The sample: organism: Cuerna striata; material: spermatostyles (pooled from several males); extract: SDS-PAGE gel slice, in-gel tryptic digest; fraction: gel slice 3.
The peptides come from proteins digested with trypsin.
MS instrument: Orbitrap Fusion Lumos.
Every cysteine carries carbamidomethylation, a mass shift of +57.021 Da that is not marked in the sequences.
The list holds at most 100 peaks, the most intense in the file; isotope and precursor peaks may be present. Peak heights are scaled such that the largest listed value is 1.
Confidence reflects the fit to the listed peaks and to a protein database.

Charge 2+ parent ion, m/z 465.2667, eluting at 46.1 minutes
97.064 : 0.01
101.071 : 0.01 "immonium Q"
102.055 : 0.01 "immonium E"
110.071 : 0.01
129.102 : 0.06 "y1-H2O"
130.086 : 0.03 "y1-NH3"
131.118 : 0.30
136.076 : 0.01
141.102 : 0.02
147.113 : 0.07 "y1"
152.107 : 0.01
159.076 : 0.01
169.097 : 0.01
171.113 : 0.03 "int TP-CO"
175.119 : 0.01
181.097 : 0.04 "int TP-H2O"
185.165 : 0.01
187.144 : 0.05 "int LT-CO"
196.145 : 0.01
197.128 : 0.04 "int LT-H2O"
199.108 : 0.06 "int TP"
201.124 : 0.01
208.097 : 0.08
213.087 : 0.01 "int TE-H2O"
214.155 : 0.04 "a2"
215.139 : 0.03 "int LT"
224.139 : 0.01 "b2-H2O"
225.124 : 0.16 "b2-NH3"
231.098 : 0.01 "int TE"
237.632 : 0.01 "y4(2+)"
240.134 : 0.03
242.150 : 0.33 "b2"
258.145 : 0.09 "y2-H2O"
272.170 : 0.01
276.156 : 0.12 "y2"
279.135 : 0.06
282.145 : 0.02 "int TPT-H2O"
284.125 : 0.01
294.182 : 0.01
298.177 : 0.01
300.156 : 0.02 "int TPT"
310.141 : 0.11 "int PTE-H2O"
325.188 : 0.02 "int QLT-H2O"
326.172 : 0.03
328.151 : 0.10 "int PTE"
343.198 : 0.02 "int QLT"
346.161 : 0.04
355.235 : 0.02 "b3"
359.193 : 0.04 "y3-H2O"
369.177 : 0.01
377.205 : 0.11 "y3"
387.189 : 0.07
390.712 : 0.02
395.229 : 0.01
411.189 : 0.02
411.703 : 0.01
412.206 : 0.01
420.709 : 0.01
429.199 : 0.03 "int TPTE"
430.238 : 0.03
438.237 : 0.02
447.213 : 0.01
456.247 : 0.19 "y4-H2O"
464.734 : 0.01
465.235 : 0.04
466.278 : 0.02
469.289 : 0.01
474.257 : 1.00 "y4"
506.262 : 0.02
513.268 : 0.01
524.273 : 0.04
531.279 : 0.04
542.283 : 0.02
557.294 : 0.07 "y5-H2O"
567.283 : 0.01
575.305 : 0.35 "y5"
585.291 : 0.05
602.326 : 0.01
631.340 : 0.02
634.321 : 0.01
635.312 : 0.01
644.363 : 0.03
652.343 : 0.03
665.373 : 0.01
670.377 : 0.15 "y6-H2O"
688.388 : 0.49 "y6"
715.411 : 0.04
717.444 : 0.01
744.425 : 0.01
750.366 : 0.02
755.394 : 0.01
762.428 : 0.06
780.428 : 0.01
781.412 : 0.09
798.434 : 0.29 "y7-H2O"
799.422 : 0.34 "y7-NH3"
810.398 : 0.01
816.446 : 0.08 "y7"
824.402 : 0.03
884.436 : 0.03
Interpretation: LQLTPTEK
How sure: 0.99
Elemental formula: C41H72N10O14
Share of listed intensity explained: 75%
Backbone bonds with an ion: 7 of 7
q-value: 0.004
Protein match: EF-hand domain-containing protein (g.40042, A0A1B6FG69)
Neutral mass: 928.519 Da